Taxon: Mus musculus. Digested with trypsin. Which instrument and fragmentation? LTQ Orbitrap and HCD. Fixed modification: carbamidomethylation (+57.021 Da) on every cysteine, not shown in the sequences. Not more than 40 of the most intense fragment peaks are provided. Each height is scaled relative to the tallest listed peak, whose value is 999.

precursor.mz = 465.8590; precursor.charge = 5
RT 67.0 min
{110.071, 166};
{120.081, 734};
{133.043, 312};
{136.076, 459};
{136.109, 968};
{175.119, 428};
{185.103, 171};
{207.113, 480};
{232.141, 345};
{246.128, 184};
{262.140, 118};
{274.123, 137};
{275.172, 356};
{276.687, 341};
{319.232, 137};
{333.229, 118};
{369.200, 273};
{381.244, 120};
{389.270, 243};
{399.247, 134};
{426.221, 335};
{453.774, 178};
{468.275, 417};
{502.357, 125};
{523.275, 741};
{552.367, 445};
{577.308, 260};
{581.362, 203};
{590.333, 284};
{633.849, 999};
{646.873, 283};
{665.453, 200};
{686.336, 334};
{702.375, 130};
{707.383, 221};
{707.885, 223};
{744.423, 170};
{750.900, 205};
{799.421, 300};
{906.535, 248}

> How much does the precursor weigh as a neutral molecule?
Multiplying (m/z − 1.00728) by 5 gives a neutral mass of 2324.259 Da.

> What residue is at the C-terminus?
Arginine, written R.

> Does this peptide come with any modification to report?
Yes. Present: a deuterated dimethyl label on the N-terminus, a deuterated dimethyl label on K2 and a deuterated dimethyl label on K12.

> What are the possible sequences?
[Dimethyl:2H(4)]-MK[Dimethyl:2H(4)]VELCSFSGYK[Dimethyl:2H(4)]IYPGHGR [high]

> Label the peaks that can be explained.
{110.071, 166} [imm H];
{120.081, 734} [imm F];
{133.043, 312} [imm C(cam)];
{136.076, 459} [imm Y];
{136.109, 968} [a1];
{175.119, 428} [y1];
{185.103, 171} [y3²⁺];
{207.113, 480} [unknown];
{232.141, 345} [y2];
{246.128, 184} [internal LC-CO];
{262.140, 118} [y5²⁺];
{274.123, 137} [internal LC];
{275.172, 356} [unknown];
{276.687, 341} [b4²⁺];
{319.232, 137} [unknown];
{333.229, 118} [b5²⁺];
{369.200, 273} [y3];
{381.244, 120} [internal GYK[Dimethyl:2H(4)]];
{389.270, 243} [internal K[Dimethyl:2H(4)]VE];
{399.247, 134} [unknown];
{426.221, 335} [y4];
{453.774, 178} [unknown];
{468.275, 417} [internal SGYK[Dimethyl:2H(4)]];
{502.357, 125} [internal K[Dimethyl:2H(4)]VEL];
{523.275, 741} [y5];
{552.367, 445} [b4];
{577.308, 260} [unknown];
{581.362, 203} [unknown];
{590.333, 284} [y10²⁺];
{633.849, 999} [y11²⁺];
{646.873, 283} [unknown];
{665.453, 200} [b5];
{686.336, 334} [y6];
{702.375, 130} [unknown];
{707.383, 221} [y12²⁺];
{707.885, 223} [y12²⁺+i];
{744.423, 170} [unknown];
{750.900, 205} [y13²⁺];
{799.421, 300} [y7];
{906.535, 248} [unknown]

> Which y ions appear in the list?
y1, y2, y3, y4, y5, y6, y7, y10, y11, y12 and y13.